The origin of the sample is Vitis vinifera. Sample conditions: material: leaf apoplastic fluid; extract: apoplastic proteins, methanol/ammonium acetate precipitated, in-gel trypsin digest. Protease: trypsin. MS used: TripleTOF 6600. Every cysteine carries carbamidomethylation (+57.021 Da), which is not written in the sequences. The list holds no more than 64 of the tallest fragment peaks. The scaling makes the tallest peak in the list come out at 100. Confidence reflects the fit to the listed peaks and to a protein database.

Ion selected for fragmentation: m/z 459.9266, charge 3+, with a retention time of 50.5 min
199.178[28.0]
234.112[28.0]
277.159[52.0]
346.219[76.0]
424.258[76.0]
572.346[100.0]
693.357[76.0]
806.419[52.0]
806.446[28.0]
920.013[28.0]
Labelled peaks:
572.35 y5
277.16 b2 +[Delta:H(2)C(2)]-LH
693.36 b6
806.42 b7 +I
ID: [Delta:H(2)C(2)]-LHFPDGILINGR
Conf.: uncertain, 40%